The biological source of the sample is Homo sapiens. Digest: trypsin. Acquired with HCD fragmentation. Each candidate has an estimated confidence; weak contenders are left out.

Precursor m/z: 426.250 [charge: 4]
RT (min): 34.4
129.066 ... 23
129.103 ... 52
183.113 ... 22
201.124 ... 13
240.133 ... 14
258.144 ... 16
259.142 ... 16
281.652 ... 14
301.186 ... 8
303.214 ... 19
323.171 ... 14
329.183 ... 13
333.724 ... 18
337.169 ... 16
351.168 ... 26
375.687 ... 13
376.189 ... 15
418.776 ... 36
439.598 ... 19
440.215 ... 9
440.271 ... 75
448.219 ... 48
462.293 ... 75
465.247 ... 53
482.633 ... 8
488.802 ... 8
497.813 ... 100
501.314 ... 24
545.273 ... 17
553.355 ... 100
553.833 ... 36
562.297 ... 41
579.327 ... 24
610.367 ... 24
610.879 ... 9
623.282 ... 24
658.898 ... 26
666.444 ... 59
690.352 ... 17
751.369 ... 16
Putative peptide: EQKPPQASGLLLHRK (very strong, 99%)
Calculated mass: 1700.9686 Da; Cleavages seen: 9 of 14; Source protein: NUAK family SNF1-like kinase 2 (NUAK2, Q9H093); Protein positions: 485-499; Observed mass: 1700.971 Da; Stretches of unproven order: E1-K3, P5-Q6, G9-L10, R14-K15
Fragment ions: 497.813 y9^2 | 553.355 y4 | 462.293 y8^2 | 440.271 y3 | 666.444 y5 | 465.247 b4-H2O | 129.103 y1-H2O | 562.297 b5-H2O | 418.776 y7^2 | 658.898 y12^2 | 610.367 y11^2 | 303.214 y2 | 439.598 y12^3 | 333.724 y5^2 | 690.352 b6-H2O | 258.144 int SGL | 240.133 int SGL-H2O | 281.652 b5-H2O^2 | 323.171 int PPQ | 329.183 int ASGL | 488.802 y9-H2O^2